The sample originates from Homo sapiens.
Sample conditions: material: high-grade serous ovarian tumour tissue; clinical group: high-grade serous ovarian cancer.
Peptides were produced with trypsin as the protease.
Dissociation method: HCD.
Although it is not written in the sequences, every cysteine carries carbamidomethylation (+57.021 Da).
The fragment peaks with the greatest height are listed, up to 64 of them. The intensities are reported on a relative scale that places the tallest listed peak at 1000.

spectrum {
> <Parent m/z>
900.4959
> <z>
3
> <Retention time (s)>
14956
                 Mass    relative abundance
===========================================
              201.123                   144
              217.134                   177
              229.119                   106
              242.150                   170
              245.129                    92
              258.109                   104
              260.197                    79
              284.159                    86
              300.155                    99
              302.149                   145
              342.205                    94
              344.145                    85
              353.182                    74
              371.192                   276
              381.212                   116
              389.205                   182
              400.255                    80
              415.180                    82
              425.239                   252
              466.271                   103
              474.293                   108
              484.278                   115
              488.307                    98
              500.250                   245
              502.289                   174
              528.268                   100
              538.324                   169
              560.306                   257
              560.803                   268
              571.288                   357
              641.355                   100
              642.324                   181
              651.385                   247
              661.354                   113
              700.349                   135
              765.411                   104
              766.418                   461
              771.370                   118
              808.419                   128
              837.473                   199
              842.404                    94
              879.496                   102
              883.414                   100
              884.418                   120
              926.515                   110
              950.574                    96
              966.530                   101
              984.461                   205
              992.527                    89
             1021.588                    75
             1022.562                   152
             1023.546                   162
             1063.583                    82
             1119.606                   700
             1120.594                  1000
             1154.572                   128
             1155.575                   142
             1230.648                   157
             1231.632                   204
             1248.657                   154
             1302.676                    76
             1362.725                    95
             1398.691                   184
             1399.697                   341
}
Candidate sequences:
1. ISTSLPVLDLIDAIQPGSIN(deam)YDLLK: 85%
Calculated monoisotopic mass: 2698.4681 Da
Share of listed intensity explained: 39%
Taxon: Homo sapiens
Identified fragments: 260.20 y2, 488.31 y4, 879.50 y7, 966.53 y8, 1023.55 y9, 1120.59 y10, 560.80 y10 2+, 1248.66 y11, 201.12 b2, 389.21 b4, 502.29 b5, 926.52 b9, 1230.65 y11-H2O, 1231.63 y11-NH3, 992.53 y18-H2O 2+, 284.16 b3-H2O, 371.19 b4-H2O, 484.28 b5-H2O, 1021.59 b10-H2O, 474.29 a5, 300.16 int IDA, 342.21 int LDL, 425.24 int PVLD, 538.32 int PVLDL